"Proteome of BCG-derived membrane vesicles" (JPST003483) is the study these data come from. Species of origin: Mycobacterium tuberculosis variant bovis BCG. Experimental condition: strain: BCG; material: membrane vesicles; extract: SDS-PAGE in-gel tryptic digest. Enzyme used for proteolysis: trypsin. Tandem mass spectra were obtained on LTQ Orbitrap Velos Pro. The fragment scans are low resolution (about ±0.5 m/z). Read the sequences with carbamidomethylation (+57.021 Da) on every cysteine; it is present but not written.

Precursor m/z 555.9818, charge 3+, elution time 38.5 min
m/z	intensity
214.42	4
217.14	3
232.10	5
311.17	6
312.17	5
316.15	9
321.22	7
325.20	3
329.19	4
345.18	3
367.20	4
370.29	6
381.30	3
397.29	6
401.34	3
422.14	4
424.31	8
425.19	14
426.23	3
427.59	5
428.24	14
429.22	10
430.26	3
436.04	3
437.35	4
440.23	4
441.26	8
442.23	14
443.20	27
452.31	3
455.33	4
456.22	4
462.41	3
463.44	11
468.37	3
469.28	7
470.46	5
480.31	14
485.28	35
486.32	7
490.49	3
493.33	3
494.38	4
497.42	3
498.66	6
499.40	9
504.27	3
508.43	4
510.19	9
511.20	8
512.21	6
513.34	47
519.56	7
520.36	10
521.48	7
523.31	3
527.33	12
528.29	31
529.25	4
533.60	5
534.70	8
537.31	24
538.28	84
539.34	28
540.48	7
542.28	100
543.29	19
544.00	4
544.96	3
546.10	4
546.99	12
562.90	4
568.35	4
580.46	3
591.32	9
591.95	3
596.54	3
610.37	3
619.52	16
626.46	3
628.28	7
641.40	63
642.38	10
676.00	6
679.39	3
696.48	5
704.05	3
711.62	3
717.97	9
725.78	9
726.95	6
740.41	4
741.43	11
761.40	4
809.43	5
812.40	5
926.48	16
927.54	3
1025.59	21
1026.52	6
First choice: TDVLGAALANVVGGPVGR
Conf.: near certain, 99%
PTMs: none
Error: +1.6 ppm
Cleavages seen: 12 of 17
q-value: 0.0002
Stretches of unproven order: T1-D2, G5-A7, P15-V16, G17-R18
Peak labels: 542.28 = y6, 641.40 = y7, 513.34 = b11^2, 485.28 = y5, 1025.59 = b11, 543.29 = y6+i, 926.48 = b10, 619.52 = y14^2, 428.24 = y4, 741.43 = b8, 463.44 = y10^2, 642.38 = y7+i, 725.78 = y16^2, 717.97 = b16^2, 591.32 = b13^2 or y13^2, 316.15 = b3, 628.28 = b7, 1026.52 = b11+i, 232.10 = y2, 812.40 = b9, 740.41 = y8, 927.54 = b10+i, 217.14 = b2